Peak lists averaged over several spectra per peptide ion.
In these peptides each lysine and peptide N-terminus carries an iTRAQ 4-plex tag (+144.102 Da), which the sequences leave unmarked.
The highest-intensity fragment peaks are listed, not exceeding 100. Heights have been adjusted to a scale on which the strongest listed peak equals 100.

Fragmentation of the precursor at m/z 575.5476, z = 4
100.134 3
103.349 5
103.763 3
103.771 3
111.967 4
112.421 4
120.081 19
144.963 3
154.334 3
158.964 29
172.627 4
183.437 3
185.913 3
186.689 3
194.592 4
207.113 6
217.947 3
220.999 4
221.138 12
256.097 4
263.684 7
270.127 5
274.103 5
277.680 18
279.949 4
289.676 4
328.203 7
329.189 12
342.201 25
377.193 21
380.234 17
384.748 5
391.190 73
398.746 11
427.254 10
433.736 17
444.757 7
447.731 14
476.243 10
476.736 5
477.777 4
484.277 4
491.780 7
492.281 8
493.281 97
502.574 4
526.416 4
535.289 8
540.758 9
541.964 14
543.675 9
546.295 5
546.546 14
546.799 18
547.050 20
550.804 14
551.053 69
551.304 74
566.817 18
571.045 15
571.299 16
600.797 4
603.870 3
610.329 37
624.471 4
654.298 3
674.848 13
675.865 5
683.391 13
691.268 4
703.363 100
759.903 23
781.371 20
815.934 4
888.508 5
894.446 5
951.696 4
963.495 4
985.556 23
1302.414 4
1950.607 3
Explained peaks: 120.081 [immonium F] | 221.138 [b(3)-H3PO4++] | 256.097 [internal GES-H2O] | 270.127 [b(3)++] | 274.103 [internal GES] | 277.680 [b(4)-H3PO4++] | 329.189 [y(3)] | 342.201 [b(5)-H3PO4++] | 380.234 [y(6)++] | 391.190 [b(5)++] | 398.746 [b(6)-H3PO4++] | 427.254 [b(7)-H3PO4++] | 444.757 [y(7)++] | 447.731 [b(6)++] | 476.243 [b(7)++] | 484.277 [y(8)-H2O++] | 491.780 [b(8)-H3PO4++] | 492.281 [b(8)-H3PO4++ isotope] | 493.281 [y(8)++] | 535.289 [b(9)-H3PO4++] | 540.758 [b(8)++] | 551.053 [parent-H3PO4++++] | 551.304 [parent-H3PO4++++ isotope] | 566.817 [y(9)++] | 571.045 [parent-H2O++++] | 571.299 [parent-NH3++++] | 610.329 [y(10)++] | 674.848 [y(11)++] | 683.391 [b(5)-H3PO4] | 703.363 [y(12)++] | 759.903 [y(13)++] | 781.371 [b(5)] | 888.508 [y(7)] | 894.446 [b(6)] | 985.556 [y(8)]
Proposed peptides:
- RAS[Phospho]LEIGESFPEGTKGPR [near certain, 99%]
PTMs: phosphorylation on S3
Intensity explained: 73%
Cleavages seen: 10 of 17
Protein's organism: Mus musculus

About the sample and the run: The material is from Mus musculus. Spectra were acquired by HCD fragmentation.